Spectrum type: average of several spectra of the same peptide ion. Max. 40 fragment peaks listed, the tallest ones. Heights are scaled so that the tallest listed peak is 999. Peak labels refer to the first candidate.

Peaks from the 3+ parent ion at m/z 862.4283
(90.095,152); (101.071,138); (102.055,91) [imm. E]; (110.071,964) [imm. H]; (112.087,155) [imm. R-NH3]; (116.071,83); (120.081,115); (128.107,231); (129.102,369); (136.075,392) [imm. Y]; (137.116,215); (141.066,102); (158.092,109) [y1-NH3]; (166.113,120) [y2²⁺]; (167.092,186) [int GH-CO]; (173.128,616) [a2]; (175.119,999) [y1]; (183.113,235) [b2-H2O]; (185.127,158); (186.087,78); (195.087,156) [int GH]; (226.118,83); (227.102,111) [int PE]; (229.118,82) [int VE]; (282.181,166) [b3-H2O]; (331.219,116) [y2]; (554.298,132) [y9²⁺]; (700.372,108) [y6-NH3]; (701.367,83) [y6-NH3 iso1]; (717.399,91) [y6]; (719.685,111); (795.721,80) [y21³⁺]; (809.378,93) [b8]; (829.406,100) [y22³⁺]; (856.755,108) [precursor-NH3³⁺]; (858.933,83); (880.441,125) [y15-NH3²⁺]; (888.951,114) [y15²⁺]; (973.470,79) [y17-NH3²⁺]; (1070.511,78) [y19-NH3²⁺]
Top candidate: VTVEGHADERGTPEYNISLGERR [about even]

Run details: Sample organism: Escherichia coli. Fragmentation mode: HCD.